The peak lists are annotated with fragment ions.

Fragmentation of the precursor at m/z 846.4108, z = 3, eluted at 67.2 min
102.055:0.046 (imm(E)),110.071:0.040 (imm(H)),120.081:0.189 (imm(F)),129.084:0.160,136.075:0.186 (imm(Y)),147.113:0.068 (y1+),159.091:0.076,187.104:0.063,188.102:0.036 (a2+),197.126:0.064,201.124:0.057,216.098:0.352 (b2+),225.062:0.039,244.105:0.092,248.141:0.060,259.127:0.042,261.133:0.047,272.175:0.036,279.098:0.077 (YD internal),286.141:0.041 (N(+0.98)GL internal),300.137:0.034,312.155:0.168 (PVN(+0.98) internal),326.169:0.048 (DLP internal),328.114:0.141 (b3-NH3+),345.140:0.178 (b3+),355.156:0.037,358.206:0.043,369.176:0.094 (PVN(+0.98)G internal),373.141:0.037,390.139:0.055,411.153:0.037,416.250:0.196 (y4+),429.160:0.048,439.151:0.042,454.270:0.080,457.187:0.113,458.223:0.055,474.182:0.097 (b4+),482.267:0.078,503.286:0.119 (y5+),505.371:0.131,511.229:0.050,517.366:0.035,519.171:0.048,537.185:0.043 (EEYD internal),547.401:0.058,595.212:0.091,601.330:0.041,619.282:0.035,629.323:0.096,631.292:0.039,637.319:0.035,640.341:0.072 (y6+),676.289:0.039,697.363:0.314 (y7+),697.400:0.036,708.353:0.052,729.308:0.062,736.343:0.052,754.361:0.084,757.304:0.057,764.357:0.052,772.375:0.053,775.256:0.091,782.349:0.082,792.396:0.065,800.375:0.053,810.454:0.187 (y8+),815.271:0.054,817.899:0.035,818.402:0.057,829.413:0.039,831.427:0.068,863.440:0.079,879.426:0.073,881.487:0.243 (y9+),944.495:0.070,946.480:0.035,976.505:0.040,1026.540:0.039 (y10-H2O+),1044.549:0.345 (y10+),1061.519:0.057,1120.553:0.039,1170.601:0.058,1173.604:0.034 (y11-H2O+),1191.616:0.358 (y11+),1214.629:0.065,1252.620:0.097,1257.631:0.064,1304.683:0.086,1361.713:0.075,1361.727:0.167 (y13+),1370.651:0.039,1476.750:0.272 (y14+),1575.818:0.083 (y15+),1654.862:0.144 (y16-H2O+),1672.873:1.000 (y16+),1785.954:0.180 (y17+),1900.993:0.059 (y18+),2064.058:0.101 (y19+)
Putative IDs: {"TNEEYDLPVN(+0.98)GLFYAIGHSPATK": "99%"}
Molecular formula: C115H169N27O38
Theoretical neutral mass: 2536.2122 Da
Bonds covered: 18 of 22
Neutral mass: 2536.211 Da
Residues whose order the peaks leave open: T1-N2, G11-L12, P20-T22

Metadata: The digestion used trypsin.